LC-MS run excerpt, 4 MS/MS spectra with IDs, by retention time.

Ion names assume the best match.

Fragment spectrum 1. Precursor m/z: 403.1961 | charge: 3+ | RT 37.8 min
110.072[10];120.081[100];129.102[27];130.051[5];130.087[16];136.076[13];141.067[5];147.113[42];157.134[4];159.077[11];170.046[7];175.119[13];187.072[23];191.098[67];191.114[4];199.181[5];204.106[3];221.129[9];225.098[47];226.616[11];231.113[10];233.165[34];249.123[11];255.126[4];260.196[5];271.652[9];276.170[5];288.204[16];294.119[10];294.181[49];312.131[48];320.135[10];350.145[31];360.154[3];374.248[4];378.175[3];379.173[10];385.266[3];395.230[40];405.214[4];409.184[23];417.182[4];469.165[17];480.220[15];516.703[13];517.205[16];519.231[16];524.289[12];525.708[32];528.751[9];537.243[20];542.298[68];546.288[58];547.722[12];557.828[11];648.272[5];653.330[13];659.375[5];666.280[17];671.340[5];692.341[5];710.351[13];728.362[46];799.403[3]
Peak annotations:
  120.081 imm(F)
  542.298 y4
  294.181 y2
  312.131 b3
  225.098 b2
  728.362 y6
  147.113 y1
  395.230 y3
  129.102 y1-H2O
  187.072 internal GE
  409.184 b4
  537.243 b6
  666.280 b7
  519.231 b6-H2O
  130.087 y1-NH3
  480.220 b5
  653.330 y5-H2O
  710.351 y6-H2O
  524.289 y4-H2O
  159.077 internal GE-CO
  249.123 internal FT
  231.113 internal FT-H2O
  294.119 b3-H2O
  110.072 imm(H)
  221.129 internal FT-CO
  271.652 y4^2
  671.340 y5
  276.170 y2-H2O
  648.272 b7-H2O
  799.403 y7
Likeliest peptide: SHSPAGEFTFK, near certain, 99%

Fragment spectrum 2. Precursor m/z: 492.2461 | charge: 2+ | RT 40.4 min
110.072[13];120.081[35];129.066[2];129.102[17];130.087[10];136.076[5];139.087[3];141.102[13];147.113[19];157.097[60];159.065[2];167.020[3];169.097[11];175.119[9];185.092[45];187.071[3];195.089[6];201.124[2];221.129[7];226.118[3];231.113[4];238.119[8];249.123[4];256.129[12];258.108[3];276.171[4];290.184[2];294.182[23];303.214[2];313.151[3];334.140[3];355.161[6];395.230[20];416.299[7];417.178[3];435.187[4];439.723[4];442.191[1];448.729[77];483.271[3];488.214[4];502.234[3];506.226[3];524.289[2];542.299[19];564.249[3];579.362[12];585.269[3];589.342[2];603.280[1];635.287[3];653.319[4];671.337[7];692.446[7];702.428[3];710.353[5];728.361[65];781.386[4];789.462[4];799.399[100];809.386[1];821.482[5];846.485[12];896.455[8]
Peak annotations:
  799.399 y7
  448.729 y8^2
  728.361 y6
  157.097 a2
  185.092 b2
  120.081 imm(F)
  294.182 y2
  395.230 y3
  147.113 y1
  542.299 y4
  129.102 y1-H2O
  141.102 internal PA-CO
  256.129 b3
  169.097 internal PA
  130.087 y1-NH3
  896.455 y8
  238.119 b3-H2O
  221.129 internal FT-CO
  671.337 y5
  355.161 internal PAGE
  710.353 y6-H2O
  781.386 y7-H2O
  439.723 y8-H2O^2
  231.113 internal FT-H2O
  249.123 internal FT
  276.171 y2-H2O
  435.187 internal GEFT
  226.118 internal PAG
  187.071 internal GE
  502.234 internal PAGEF
  334.140 internal GEF
  313.151 b4
  258.108 internal AGE
  129.066 internal AG
  524.289 y4-H2O
  442.191 b5
  603.280 internal PAGEFT
Likeliest peptide: SPAGEFTFK, near certain, 99%

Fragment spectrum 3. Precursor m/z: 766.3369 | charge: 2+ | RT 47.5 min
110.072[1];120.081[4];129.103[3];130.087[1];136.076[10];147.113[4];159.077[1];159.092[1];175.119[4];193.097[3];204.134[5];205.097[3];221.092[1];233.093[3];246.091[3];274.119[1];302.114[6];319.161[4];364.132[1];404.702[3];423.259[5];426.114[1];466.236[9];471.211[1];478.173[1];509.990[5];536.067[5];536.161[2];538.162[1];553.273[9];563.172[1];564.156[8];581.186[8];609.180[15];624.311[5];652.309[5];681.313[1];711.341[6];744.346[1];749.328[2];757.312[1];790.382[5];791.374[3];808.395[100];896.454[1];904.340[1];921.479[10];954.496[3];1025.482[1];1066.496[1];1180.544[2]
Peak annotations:
  808.395 y8
  921.479 y9
  136.076 imm(Y)
  553.273 y5
  711.341 y7
  624.311 y6
  790.382 y8-H2O
  120.081 imm(F)
  175.119 y1
  791.374 y8-NH3
  404.702 y8^2
  246.091 internal MN
  159.077 internal SA
Likeliest peptide: (+42.01)-YMNC(+57.02)LPSASGSFR, near certain, 99%

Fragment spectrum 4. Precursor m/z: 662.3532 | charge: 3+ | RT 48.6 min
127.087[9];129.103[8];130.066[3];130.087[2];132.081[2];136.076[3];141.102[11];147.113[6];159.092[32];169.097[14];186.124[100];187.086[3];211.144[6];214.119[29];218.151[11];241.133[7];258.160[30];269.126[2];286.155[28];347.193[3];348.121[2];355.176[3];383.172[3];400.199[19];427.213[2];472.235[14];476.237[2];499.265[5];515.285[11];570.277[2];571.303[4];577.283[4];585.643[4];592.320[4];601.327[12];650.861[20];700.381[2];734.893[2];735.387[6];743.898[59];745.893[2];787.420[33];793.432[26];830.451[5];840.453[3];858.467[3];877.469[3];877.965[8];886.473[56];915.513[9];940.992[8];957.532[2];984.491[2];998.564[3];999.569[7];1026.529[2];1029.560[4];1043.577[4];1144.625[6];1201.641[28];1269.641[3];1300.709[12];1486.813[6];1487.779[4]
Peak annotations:
  186.124 a2
  743.898 y13^2
  886.473 y15^2
  787.420 y7
  159.092 imm(W)
  258.160 internal VW-CO
  214.119 b2
  1201.641 y11
  286.155 internal VW
  793.432 y14^2
  650.861 y12^2
  400.199 b3
  472.235 internal WVW
  601.327 y11^2
  1300.709 y12
  218.151 y2
  915.513 y8
  129.103 y1-H2O
  877.965 y15-NH3^2
  147.113 y1
  211.144 internal PL
  735.387 y13-NH3^2
  1144.625 y10
  499.265 b4
  1043.577 y9
  571.303 internal VWVW
  592.320 y11-H2O^2
  577.283 y5
  877.469 y15-H2O^2
  383.172 b3-NH3
  347.193 y3
  570.277 internal PLTEE
  130.087 y1-NH3
  734.893 y13-H2O^2
  476.237 y4
Likeliest peptide: NVWVWVGTQKPLTEEAK, near certain, 99%

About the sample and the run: The specimen is from Homo sapiens. These are HCD spectra.